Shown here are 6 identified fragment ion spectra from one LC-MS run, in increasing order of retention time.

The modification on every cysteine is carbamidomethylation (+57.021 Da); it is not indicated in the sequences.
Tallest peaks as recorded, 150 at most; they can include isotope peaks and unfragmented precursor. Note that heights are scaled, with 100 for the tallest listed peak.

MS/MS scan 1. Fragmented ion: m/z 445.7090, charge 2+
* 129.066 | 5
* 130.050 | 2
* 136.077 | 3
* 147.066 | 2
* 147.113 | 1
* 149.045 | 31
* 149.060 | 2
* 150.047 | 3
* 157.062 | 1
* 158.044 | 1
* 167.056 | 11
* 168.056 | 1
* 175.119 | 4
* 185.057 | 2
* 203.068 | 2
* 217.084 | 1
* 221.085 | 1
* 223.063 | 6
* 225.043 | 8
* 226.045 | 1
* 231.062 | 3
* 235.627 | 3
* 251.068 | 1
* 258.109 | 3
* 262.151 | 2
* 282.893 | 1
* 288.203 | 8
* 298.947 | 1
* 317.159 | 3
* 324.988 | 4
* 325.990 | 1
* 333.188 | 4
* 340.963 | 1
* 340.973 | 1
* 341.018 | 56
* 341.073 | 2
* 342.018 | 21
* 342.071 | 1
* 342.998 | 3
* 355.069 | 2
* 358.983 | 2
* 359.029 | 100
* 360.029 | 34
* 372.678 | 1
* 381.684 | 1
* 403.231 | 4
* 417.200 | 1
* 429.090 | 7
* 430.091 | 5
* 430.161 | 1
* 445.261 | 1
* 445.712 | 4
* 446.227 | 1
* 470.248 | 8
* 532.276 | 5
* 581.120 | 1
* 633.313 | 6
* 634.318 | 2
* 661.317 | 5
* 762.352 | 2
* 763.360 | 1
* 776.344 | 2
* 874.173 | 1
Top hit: GAEYHASR (90%)
Annotated peaks:
129.066  b2
136.077  immonium Y
175.119  y1
235.627  y4^2
258.109  b3
262.151  y2
317.159  y5^2
333.188  y3
372.678  y6-18^2
381.684  y6^2
417.200  y7^2
445.712  precursor^2
470.248  y4
633.313  y5
634.318  y5+i
762.352  y6
763.360  y6+i

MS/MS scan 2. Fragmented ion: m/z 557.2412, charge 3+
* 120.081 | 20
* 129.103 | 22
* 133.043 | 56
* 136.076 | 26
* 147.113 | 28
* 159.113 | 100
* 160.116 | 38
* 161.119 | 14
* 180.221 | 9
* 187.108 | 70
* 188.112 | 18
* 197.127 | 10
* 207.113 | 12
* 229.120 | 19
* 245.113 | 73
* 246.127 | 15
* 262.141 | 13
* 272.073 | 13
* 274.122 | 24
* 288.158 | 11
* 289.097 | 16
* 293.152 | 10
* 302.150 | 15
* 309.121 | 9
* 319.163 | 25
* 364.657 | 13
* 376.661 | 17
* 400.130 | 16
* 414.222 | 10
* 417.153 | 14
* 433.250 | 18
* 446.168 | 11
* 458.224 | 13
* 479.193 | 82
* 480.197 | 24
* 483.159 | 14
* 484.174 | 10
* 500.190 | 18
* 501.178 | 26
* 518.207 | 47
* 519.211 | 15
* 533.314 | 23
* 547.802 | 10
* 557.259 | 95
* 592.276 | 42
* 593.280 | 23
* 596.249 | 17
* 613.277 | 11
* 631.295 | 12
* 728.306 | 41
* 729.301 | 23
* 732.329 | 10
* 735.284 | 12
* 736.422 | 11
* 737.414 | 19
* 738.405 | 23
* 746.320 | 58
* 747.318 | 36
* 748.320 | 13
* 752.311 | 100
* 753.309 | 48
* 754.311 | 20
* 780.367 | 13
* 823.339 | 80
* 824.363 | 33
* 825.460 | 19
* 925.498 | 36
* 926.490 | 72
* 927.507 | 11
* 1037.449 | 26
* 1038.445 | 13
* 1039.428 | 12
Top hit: QCQTIDVACICGDK as its M+2 isotope (90%)
Annotated peaks:
129.103  y1-18
133.043  immonium C(cam)
147.113  y1
229.120  internal ID
245.113  y2-17
246.127  internal CI-28
262.141  y2
272.073  b2-17
274.122  internal CI
289.097  b2
319.163  y3
376.661  y6^2
400.130  b3-17
417.153  b3
458.224  internal QTID
479.193  y4
480.197  y4+i
500.190  b4-18
501.178  b4-17
518.207  b4
519.211  b4+i
592.276  y5
593.280  y5+i
613.277  b5-18
631.295  b5
728.306  b6-18
735.284  y6-17
746.320  b6
747.318  b6+i
748.320  b6+2i
752.311  y6
753.309  y6+i
754.311  y6+2i
823.339  y7
1037.449  y9
1038.445  y9+i

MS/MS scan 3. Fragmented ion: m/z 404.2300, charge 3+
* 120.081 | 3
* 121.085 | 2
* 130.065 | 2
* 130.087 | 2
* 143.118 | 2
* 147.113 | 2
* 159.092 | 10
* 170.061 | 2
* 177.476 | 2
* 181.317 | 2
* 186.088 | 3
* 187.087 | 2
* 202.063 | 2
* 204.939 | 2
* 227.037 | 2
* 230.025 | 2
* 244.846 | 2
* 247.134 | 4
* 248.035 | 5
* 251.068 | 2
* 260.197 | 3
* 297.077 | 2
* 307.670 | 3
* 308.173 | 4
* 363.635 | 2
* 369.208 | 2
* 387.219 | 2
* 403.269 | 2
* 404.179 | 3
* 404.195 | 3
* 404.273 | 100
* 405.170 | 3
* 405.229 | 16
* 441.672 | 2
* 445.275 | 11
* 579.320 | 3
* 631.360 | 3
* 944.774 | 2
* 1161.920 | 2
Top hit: GLHIGTWGQIK as its M+1 isotope (99%)
Annotated peaks:
130.087  y1-17
143.118  a2
147.113  y1
159.092  immonium W
186.088  internal GQ
260.197  y2
307.670  y5-17^2
308.173  b3
445.275  y4
579.320  b6
631.360  y5

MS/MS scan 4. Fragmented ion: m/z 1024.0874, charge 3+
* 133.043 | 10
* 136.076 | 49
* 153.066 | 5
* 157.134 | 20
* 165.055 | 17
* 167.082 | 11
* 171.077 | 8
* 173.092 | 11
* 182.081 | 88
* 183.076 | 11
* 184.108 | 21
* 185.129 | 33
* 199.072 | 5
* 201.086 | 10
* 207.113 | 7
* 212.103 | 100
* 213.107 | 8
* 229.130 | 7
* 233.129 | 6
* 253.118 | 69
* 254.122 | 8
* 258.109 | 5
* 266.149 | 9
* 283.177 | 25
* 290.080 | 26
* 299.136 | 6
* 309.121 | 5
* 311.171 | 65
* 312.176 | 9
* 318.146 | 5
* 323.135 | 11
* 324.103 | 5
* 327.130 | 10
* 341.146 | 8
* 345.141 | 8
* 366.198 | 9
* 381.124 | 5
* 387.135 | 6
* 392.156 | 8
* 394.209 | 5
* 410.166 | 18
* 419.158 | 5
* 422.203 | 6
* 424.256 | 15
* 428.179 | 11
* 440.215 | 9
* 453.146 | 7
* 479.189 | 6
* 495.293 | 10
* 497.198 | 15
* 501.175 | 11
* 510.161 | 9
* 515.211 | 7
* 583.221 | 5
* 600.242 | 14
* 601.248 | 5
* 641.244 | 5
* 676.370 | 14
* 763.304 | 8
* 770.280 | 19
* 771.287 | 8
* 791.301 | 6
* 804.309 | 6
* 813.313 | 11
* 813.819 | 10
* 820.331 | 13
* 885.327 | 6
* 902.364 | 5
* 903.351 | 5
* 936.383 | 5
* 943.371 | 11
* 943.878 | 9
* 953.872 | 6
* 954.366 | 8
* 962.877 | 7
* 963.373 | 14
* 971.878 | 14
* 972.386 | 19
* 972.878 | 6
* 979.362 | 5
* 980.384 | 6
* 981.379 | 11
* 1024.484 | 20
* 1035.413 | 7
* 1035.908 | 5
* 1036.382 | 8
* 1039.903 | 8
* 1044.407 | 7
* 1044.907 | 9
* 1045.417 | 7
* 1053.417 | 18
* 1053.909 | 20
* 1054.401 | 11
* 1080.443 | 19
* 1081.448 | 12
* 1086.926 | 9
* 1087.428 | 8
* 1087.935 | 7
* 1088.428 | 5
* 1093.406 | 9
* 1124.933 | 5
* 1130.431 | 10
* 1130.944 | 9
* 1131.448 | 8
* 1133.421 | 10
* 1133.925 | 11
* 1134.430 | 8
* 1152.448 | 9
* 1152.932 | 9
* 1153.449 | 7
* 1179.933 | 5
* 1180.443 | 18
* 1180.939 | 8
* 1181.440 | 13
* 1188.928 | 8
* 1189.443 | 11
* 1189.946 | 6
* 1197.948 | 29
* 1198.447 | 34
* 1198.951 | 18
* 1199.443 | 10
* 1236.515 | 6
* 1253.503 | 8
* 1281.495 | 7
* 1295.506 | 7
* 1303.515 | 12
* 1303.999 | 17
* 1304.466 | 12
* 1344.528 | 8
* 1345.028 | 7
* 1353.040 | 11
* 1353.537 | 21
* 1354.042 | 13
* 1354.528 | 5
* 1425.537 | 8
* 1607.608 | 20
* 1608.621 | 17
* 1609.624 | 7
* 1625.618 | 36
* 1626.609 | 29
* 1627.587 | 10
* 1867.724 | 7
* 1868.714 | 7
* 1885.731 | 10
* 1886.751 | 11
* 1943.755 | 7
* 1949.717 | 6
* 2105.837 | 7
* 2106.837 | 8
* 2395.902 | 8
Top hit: EAGSTSGGSTTYHCNDPYGYCEPNVLAY (99%)
Annotated peaks:
133.043  immonium C(cam)
136.076  immonium Y
173.092  a2
182.081  y1
183.076  b2-18
201.086  b2
253.118  y2
254.122  y2+i
258.109  b3
311.171  internal PNV
312.176  internal PNV+i
318.146  internal PYG
323.135  internal EPN-18
327.130  b4-18
341.146  internal EPN
345.141  b4
366.198  y3
381.124  internal GYC
387.135  internal CEP
424.256  internal PNVL
428.179  b5-18
440.215  internal EPNV
453.146  internal YCE
495.293  internal PNVLA
501.175  internal CEPN
515.211  b6-18
641.244  internal PYGYC
676.370  y6
770.280  internal PYGYCE
771.287  internal PYGYCE+i
804.309  b16-18^2
813.313  b16^2
813.819  b16^2+i
936.383  b11
943.371  b18^2
943.878  b18^2+i
962.877  b19-18^2
963.373  b19-17^2
971.878  b19^2
972.386  b19^2+i
1044.407  b20-18^2
1044.907  b20-18^2+i
1045.417  b20-18^2+2i
1053.417  b20^2
1053.909  b20^2+i
1124.933  b21-17^2
1133.421  b21^2
1133.925  b21^2+i
1134.430  b21^2+2i
1188.928  b22-18^2
1197.948  b22^2
1198.447  b22^2+i
1198.951  b22^2+2i
1199.443  b22^2+3i
1236.515  b13
1303.515  b24^2
1353.040  b25^2
1353.537  b25^2+i
1354.042  b25^2+2i
1607.608  b16-18
1608.621  b16-18+i
1609.624  b16-18+2i
1625.618  b16
1626.609  b16+i
1867.724  b18-18
1868.714  b18-18+i
1885.731  b18
1886.751  b18+i
2105.837  b20
2106.837  b20+i

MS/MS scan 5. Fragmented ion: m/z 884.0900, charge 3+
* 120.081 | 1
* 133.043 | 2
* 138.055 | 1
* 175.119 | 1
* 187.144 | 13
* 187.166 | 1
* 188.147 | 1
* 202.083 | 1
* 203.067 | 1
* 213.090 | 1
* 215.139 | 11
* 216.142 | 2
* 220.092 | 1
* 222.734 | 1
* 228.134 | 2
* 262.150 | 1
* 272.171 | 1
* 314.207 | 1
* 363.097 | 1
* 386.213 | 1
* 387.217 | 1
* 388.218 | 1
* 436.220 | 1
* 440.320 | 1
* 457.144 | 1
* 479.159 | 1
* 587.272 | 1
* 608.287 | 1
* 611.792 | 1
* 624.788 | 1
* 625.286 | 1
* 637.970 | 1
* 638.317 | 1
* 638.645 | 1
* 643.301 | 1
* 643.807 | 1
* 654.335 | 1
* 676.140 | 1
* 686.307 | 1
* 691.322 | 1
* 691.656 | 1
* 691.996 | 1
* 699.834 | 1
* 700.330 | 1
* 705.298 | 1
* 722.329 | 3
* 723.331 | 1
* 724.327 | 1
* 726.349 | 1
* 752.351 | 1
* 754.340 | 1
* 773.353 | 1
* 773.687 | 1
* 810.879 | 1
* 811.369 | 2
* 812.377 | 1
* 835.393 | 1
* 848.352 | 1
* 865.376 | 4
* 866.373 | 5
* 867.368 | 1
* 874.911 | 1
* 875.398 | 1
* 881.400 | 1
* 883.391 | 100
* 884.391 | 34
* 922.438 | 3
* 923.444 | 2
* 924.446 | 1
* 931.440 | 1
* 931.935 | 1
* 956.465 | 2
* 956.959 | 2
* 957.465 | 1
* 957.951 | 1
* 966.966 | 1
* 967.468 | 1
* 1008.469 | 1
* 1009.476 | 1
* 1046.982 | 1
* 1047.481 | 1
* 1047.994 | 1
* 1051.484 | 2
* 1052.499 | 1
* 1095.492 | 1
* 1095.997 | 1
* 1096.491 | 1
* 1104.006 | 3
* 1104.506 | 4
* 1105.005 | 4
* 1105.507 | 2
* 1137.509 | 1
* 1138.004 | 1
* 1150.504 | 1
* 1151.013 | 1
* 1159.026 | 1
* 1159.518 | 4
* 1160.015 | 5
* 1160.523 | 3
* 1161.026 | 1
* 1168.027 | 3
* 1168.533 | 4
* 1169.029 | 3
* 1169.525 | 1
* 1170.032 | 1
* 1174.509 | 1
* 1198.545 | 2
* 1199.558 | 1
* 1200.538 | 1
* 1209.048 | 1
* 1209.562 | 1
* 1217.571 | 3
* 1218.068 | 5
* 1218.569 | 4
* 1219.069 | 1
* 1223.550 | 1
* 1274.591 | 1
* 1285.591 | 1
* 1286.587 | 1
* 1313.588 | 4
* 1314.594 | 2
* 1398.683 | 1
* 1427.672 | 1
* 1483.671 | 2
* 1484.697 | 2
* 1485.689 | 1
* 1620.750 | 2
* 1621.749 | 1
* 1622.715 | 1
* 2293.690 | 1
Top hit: TLVQNCALQHGIDFESLNSCVSR as its M+2 isotope (98%)
Annotated peaks:
120.081  immonium F
133.043  immonium C(cam)
175.119  y1
187.144  a2
188.147  a2+i
202.083  internal NS
215.139  b2
216.142  b2+i
228.134  internal VQ
262.150  y2
314.207  b3
608.287  y5
611.792  b11^2
705.298  y6-17
722.329  y6
723.331  y6+i
810.879  y14^2
835.393  y7
874.911  y15^2
922.438  y8
923.444  y8+i
924.446  y8+2i
931.440  y16^2
931.935  y16^2+i
966.966  y17^2
967.468  y17^2+i
1046.982  y18^2
1047.481  y18^2+i
1051.484  y9
1095.492  y19-17^2
1095.997  y19-17^2+i
1096.491  y19-17^2+2i
1104.006  y19^2
1104.506  y19^2+i
1105.005  y19^2+2i
1105.507  y19^2+3i
1159.026  y20-18^2
1159.518  y20-17^2
1160.015  y20-17^2+i
1160.523  y20-17^2+2i
1161.026  y20-17^2+3i
1168.027  y20^2
1168.533  y20^2+i
1169.029  y20^2+2i
1169.525  y20^2+3i
1198.545  y10
1199.558  y10+i
1209.048  y21-17^2
1217.571  y21^2
1218.068  y21^2+i
1218.569  y21^2+2i
1219.069  y21^2+3i
1313.588  y11
1314.594  y11+i
1483.671  y13
1620.750  y14
1621.749  y14+i

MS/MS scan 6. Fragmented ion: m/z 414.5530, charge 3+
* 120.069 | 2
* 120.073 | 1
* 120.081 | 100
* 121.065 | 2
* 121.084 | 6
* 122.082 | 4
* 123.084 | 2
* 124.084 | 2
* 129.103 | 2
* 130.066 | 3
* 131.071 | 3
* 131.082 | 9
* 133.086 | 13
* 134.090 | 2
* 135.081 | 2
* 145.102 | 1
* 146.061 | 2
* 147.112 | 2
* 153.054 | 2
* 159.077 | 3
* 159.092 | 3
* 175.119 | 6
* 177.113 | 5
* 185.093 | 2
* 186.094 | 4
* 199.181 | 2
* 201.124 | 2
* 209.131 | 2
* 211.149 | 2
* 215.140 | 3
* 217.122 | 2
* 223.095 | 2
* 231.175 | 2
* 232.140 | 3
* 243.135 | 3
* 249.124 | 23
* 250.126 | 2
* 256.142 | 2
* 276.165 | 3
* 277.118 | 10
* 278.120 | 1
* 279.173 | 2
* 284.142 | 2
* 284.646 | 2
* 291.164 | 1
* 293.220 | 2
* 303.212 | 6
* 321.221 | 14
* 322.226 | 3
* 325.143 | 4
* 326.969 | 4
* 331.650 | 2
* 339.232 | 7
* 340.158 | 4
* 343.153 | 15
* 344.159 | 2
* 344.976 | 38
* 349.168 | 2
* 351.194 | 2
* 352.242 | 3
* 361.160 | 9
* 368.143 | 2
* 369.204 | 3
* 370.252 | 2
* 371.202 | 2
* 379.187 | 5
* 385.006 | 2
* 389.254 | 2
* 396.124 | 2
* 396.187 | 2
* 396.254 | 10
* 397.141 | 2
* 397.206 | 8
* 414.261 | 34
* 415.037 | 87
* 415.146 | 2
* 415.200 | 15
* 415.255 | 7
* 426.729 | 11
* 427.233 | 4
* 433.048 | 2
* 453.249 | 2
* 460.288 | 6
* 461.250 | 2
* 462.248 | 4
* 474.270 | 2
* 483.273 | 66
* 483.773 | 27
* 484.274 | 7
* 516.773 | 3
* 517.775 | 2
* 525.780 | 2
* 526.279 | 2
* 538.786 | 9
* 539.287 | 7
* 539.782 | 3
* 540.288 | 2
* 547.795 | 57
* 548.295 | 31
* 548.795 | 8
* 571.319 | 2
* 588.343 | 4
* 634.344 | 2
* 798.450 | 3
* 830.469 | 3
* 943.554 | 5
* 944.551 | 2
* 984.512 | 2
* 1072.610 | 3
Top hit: FELLEQALTR + a sodium ion in place of a proton (+21.982 Da) (site open) (90%)
Annotated peaks:
120.081  immonium F
121.084  immonium F+i
175.119  y1
215.140  internal LT
243.135  internal EL
249.124  a2
250.126  a2+i
276.165  y2
277.118  b2
278.120  b2+i
389.254  y3
426.729  y7^2
427.233  y7^2+i
460.288  y4
474.270  y8-18^2
483.273  y8^2
483.773  y8^2+i
484.274  y8^2+2i
538.786  y9-18^2
539.287  y9-18^2+i
547.795  y9^2
548.295  y9^2+i
548.795  y9^2+2i
571.319  y5-17
588.343  y5

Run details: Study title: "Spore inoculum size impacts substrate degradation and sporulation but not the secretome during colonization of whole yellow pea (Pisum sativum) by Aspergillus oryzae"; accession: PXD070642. Species in the dataset: Lathyrus oleraceus and Aspergillus oryzae RIB40. Sample conditions: material: aqueous extract of colonized pea; time: 7 days; medium: whole yellow pea (solid-state fermentation). The digestion used trypsin. The spectra were recorded on Orbitrap Exploris 480.